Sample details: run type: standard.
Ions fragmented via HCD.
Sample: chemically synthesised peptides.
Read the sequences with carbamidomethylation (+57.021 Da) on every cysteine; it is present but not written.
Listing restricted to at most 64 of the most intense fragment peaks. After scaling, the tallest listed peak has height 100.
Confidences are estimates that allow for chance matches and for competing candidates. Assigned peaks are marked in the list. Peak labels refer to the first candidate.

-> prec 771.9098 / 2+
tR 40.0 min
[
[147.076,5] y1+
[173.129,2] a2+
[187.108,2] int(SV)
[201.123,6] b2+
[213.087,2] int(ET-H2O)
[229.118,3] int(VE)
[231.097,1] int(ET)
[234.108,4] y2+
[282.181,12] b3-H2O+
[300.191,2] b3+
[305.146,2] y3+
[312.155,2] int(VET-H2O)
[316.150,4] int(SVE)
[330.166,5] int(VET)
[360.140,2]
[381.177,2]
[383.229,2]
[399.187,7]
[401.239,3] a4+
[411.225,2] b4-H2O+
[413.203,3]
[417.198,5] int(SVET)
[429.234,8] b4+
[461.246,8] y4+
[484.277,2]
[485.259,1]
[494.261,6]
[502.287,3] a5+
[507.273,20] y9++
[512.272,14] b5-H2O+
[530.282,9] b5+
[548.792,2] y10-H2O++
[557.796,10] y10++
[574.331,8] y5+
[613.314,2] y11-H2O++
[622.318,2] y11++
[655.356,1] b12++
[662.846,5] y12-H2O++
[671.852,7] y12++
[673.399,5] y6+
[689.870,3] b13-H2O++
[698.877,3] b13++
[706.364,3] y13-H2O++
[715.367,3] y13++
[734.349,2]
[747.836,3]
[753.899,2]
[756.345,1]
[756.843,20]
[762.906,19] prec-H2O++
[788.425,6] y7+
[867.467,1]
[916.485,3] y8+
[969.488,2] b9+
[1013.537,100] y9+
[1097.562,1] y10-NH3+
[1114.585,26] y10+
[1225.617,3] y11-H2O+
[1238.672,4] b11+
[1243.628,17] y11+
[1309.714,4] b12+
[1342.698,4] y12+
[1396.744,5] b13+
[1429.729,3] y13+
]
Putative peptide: ISVETPQDVLRASQ (prob. 99%)
Formula: C65H111N19O24
Error: +0.1 ppm
Share of listed intensity explained: 87%
Precursor neutral mass: 1541.805 Da
Order not fixed by the main ion series: none